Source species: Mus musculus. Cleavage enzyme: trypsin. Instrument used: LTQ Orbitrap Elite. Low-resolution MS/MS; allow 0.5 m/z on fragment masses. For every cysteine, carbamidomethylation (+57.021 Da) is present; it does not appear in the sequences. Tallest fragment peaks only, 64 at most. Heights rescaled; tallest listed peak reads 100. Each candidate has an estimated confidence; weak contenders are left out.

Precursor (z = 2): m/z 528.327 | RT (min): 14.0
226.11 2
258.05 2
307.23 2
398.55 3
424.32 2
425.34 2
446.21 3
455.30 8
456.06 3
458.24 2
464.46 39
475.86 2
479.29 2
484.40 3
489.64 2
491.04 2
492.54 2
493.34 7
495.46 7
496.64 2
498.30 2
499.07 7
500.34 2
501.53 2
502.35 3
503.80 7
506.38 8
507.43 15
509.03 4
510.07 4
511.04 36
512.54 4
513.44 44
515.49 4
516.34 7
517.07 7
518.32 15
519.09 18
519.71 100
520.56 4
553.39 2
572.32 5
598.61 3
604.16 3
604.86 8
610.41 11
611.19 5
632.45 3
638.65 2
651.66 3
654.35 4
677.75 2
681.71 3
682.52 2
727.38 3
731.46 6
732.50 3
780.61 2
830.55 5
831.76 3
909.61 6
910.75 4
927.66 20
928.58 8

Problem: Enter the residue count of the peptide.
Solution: Number of residues: 9.

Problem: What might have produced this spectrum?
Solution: KPVVEKVEK
How sure: almost certain, 99%
Competing matches: none found

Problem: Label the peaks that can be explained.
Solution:
- 226.11: b2+
- 307.23: b3-H2O+
- 424.32: b4+
- 455.30: b8++ or y8-H2O++
- 464.46: y8++
- 519.71: precursor-H2O++
- 553.39: b5+
- 632.45: y5+
- 731.46: y6+
- 732.50: y6+ 13C
- 780.61: b7+
- 830.55: y7+
- 927.66: y8+
- 928.58: y8+ 13C

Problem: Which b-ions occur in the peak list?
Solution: b2, b4, b5 and b7.

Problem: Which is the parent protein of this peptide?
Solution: Titin (Ttn, A2ASS6), residues 10069 to 10077.